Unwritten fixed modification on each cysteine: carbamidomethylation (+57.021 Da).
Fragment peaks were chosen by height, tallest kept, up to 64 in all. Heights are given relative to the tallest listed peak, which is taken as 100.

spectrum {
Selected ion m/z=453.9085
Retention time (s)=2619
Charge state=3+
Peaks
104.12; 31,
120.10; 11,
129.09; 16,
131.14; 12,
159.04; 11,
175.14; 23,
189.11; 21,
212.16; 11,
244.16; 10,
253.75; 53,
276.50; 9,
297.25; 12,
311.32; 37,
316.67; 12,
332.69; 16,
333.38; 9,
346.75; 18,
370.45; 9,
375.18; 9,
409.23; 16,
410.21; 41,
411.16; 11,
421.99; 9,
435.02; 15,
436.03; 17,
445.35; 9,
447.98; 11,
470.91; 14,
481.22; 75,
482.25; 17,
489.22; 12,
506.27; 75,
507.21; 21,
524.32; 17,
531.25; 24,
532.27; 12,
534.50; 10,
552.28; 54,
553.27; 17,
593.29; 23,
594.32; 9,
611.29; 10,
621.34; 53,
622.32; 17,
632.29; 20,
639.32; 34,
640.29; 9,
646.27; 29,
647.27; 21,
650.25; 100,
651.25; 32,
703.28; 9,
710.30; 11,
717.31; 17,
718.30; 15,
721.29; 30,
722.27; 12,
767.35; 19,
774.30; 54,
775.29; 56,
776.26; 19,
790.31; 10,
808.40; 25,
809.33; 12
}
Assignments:
a1 129.09
y1 175.14
y4^2 253.75
y5^2 297.25
b7-H2O^2 or b3 311.32
y3 409.23
b4 410.21
b4 isotope 411.16
p-H2O^3 447.98
b5 481.22
b5 isotope 482.25
y4-NH3 489.22
y4 506.27
y4 isotope 507.21
a6 524.32
b6 552.28
b6 isotope 553.27
y5 593.29
y5 isotope 594.32
b7-H2O 621.34
b7-H2O isotope 622.32
y6-H2O 632.29
b7 639.32
b7 isotope 640.29
y6 650.25
y6 isotope 651.25
b8 710.30
y7 721.29
y7 isotope 722.27
b9 767.35
y8 808.40
y8 isotope 809.33
Ranking:
1) RGPVAASAGSPAYR (prob. 0.99)
Modifications: none
Formula: C58H94N20O18
Calculated monoisotopic mass: 1358.7055 Da
Error: -1.3 ppm
Backbone bonds with an ion: 9 of 13
Protein match: Zinc finger protein ZXDC (Zxdc, Q8C8V1)
Protein positions: 164-177
Protein's organism: Mus musculus
Measured neutral mass: 1358.704 Da

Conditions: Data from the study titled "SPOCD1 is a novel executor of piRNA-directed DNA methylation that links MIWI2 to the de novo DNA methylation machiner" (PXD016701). Sample source (organism): Mus musculus. The enzyme used for digestion was trypsin. MS2 spectra: HCD, acquired on Orbitrap Fusion Lumos. MS2 resolution: low (0.5 m/z tolerance).